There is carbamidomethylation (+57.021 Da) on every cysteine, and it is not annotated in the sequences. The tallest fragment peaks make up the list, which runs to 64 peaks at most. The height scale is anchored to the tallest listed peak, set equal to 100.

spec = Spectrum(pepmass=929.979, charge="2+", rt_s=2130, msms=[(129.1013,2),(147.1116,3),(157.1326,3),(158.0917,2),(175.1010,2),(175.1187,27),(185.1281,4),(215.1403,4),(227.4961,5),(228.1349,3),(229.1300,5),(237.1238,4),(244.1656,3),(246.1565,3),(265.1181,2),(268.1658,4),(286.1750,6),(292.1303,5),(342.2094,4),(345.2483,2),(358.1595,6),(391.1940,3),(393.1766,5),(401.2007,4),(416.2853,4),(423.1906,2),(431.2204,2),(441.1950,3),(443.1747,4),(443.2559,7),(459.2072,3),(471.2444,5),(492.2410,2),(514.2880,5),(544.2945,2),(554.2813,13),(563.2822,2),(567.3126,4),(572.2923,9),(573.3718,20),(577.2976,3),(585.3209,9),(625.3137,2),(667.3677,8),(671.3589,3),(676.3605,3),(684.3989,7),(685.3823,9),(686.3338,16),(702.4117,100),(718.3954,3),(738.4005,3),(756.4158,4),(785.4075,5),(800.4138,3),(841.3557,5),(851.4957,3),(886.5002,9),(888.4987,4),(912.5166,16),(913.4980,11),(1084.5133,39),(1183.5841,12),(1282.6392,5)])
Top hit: AITYQVVPSDVPSEEPK - 99%
Calculated monoisotopic mass: 1857.9360 Da
Explained intensity: 26%
Bond coverage: 9 of 16
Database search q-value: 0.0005
Protein match: Eukaryotic translation initiation factor 2A (EIF2A, A0AAA9SB04)
Residues: 425-441
Organism: Bos taurus
Neutral mass: 1857.943 Da
Stretches of unproven order: A1-I2, Y4-Q5, P8-D10, P12-E15
Explained peaks:
1084.51,y10
686.33,y6
1183.58,y11
286.18,b3
1282.64,y12
785.41,y7
393.18,int. TYQ
443.17,int. PSEE
268.17,b3-H2O
185.13,b2
577.30,b5
391.19,int. YQV
157.13,a2
676.36,b6
147.11,y1
244.17,y2
492.24,int. TYQV
129.10,y1-H2O

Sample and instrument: Origin (species): Bos taurus. Sample details: strain: Holstein; material: rumen epithelium. enzyme=trypsin. For these measurements the instrument was Q Exactive HF and fragmentation was done by HCD.